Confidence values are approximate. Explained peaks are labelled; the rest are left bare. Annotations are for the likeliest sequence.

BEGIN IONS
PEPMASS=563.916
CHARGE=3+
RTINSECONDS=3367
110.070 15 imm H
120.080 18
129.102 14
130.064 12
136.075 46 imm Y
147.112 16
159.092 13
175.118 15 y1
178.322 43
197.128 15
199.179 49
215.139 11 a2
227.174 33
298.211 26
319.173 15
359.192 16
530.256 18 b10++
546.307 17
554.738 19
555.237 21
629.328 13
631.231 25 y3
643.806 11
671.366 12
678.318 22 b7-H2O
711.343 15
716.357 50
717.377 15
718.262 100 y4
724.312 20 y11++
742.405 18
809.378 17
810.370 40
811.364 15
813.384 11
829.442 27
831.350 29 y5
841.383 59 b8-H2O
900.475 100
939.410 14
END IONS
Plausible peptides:
#1 ELSAHTGYLSC(nem)C(nem)R (prob. 0.90)
Modifications: N-ethylmaleimide on C11 and N-ethylmaleimide on C12
Elemental formula: C71H108N20O24S2
Explained intensity: 34%
Bonds covered: 5 of 12
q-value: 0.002
Neutral mass: 1688.726 Da
Order taken from the database: E1-L2, S3-Y8

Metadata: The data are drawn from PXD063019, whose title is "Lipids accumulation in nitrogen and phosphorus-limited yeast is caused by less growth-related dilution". The study's record names Yarrowia lipolytica and Rhodotorula toruloides. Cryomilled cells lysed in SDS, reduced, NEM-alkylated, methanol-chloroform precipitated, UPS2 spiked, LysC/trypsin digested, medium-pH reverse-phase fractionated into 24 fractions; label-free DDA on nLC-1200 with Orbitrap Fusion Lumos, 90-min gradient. The sample: strain: IFO0880; material: cells; method: label-free data-dependent acquisition, Orbitrap Fusion Lumos. Digestion of the proteins employed trypsin. Fragmentation mode: HCD.